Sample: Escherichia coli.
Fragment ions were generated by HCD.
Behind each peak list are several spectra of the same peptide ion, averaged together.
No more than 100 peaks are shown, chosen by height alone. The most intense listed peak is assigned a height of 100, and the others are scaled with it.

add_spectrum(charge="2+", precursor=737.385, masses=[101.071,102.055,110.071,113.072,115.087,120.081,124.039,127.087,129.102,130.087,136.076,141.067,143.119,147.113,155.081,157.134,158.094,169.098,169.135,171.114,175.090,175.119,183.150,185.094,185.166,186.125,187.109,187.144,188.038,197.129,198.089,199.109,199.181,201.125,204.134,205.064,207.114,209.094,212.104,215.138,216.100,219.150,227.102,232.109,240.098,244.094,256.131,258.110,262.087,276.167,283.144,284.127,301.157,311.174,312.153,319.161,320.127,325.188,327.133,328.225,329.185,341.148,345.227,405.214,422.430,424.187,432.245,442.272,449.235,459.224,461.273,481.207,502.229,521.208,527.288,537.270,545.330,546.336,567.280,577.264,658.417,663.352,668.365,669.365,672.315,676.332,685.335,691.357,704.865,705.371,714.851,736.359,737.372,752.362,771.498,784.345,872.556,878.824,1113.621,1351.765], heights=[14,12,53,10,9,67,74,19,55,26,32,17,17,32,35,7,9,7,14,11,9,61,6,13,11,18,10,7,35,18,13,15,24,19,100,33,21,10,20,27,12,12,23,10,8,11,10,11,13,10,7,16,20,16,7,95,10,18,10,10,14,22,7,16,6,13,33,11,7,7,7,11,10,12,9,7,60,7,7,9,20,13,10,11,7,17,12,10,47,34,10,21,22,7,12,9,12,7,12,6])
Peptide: GM(ox)GPENTLILIDGK 99%
PTMs: oxidation on M2
Elemental formula: C63H108N16O22S
Matched intensity: 36%
Backbone bonds with an ion: 9 of 13
Organism: Escherichia coli
Order taken from the database: G1-M2, P4-T7
Peak assignments:
imm E	102.055
y1-18	129.102
y1-17	130.087
b2-64	141.067
y1	147.113
y2-18	186.125
y2-17	187.109
b3-64	198.089
y2	204.134
b2	205.064
b3	262.087
GPE internal	284.127
NTL-18 internal	311.174
y3	319.161
TLI internal	328.225
NTL internal	329.185
PEN internal	341.148
b5-64	424.187
y4	432.245
NTLI internal	442.272
y5	545.330
y5 isotope	546.336
y6	658.417
PENTLI internal	668.365
b8-64	752.362
y7	771.498